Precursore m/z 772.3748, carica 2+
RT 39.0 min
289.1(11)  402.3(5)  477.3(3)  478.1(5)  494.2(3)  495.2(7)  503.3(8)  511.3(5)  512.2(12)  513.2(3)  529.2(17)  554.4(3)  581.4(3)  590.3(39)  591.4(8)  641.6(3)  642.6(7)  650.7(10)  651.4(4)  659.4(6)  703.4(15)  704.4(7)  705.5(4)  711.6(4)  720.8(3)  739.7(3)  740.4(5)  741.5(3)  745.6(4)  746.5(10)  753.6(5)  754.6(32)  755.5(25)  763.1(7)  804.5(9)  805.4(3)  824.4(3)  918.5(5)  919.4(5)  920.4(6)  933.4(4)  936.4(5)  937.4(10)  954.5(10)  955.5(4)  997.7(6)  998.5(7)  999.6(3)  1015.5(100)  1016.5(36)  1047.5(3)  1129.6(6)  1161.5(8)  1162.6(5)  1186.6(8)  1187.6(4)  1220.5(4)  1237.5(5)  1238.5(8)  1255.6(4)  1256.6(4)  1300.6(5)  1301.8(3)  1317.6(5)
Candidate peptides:
#1 DQNGNPNTLSTIGGR (prob. 99%)
Modified residues: none; Calculated monoisotopic mass: 1542.7386 Da; Error: -2.3 ppm; Share of listed intensity explained: 66%
Peak identities:
- y(10), 1015.5
- y(6), 590.3
- y(10) M+1, 1016.5
- b(5), 529.2
- y(7), 703.4
- b(5)-17, 512.2
- y(3), 289.1
- y(13)^2, 650.7
- b(9)-17, 937.4
- b(9), 954.5
- y(8), 804.5
- y(5), 503.3
- y(12), 1186.6
- y(6) M+1, 591.4
- b(12)-17, 1238.5
- y(10)-17, 998.5
- y(7) M+1, 704.4
- y(11), 1129.6
- b(7), 740.4
- b(9)-18, 936.4
- y(4), 402.3
- b(5)-18, 511.3
- y(13), 1300.6
- y(9), 918.5
- b(12), 1255.6
- b(12) M+1, 1256.6
- b(9) M+1, 955.5
- y(12) M+1, 1187.6
- y(13) M+1, 1301.8
- y(10)-17 M+1, 999.6
- b(8)-17, 824.4
- y(8) M+1, 805.4
- b(5)-17 M+1, 513.2

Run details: Enzymatic digestion was performed using trypsin. Setup: LTQ Orbitrap Velos, CID. Fragment m/z values are accurate only to about 0.5.